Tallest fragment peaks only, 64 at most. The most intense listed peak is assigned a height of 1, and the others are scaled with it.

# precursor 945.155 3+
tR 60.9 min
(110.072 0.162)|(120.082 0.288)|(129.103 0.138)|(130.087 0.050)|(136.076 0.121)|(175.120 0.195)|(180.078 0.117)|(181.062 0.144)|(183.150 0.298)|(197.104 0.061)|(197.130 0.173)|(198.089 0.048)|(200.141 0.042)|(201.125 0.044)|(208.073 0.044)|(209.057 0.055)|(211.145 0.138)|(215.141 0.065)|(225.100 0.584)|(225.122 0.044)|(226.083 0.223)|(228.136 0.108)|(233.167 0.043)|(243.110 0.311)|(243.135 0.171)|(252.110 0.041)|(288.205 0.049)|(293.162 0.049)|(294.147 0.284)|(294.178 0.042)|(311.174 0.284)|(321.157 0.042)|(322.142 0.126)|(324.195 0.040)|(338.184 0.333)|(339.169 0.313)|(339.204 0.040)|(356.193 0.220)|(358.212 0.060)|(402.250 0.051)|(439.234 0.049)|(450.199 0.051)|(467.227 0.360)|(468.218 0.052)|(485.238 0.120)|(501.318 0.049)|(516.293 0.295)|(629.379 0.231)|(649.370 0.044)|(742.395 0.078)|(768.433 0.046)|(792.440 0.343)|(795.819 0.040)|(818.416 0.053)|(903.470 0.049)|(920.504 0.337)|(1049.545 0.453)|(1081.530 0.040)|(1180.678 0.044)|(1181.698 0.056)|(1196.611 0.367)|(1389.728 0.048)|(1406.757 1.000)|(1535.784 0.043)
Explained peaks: y(1) +R = 175.120; y(2) +L = 288.205; y(3) +N = 402.250; y(4) +N = 516.293; y(5) +I = 629.379; y(6) +Y = 792.440; y(7) +Q = 920.504; y(8) +E = 1049.545; y(9) +F = 1196.611; y(11) +PL = 1406.757; y(12) +E = 1535.784; b(5)++ = 294.147; y(7)-NH3 = 903.470; y(11)-NH3 = 1389.728; int PL-CO = 183.150; int NL-CO = 200.141; int TV = 201.125; int PL = 211.145; int LE-CO = 215.141; int NL = 228.136; int QN = 243.110; int LE = 243.135; int QNL = 356.193; int QNLE = 485.238; imm. F = 120.082; imm. Y = 136.076
Assignment: [Carbamyl]-EQGTKTVRQNLEPLFEQYINNLR
Estimated confidence: fairly high
Mods: carbamylation on the N-terminus | Formula: C123H197N37O40 | Monoisotopic mass: 2832.4519 Da | Bond coverage: 12 of 22 | Order taken from the database: E1-K5, T6-L11, P13-L14

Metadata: The sample material stems from Homo sapiens. The experiment used HCD for fragmentation.